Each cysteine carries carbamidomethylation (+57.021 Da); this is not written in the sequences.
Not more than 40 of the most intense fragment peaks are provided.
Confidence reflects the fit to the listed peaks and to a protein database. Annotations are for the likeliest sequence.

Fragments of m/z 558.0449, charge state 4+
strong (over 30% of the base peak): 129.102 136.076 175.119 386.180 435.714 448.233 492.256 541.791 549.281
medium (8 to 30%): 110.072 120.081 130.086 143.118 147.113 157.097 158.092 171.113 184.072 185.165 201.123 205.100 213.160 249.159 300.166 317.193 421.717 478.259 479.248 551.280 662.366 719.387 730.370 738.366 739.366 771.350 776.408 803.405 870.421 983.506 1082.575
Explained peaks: y1 +R = 175.12 | y3 +AA = 317.19 | y4 +M = 448.23 | y5 +T = 549.28 | y6 +I = 662.37 | y7 +G = 719.39 | y8 +G = 776.41 | b4 = 479.25 | b6 +YE = 771.35 | b6++ = 386.18 | b7 +V = 870.42 | b7++ = 435.71 | b8 +L = 983.51 | b8++ = 492.26 | b9 +V = 1082.58 | b9++ = 541.79 | y1-NH3 = 158.09 | y3-NH3 = 300.17 | int. LG-CO = 143.12 | int. LG = 171.11 | int. VL-CO = 185.17 | int. VL = 213.16 | immonium H = 110.07 | immonium Y = 136.08
Peptide: ARNHYEVLVLGGGSGGITMAAR (very strong, 99%)
Mods: none; Chemical formula: C95H157N31O29S; Error: +0.9 ppm; Intensity explained: 77%; Bonds covered: 12 of 21; Protein: Sulfide:quinone oxidoreductase, mitochondrial (SQOR, Q9Y6N5); Taxon: Homo sapiens

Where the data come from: Sample source (organism): Homo sapiens. Conditions of this sample: material: primary fibroblasts; treatment: untreated control; extract: cytoplasmic fraction; method: LC-MS/MS data-dependent, Q Exactive, label-free. Precursors were fragmented using HCD.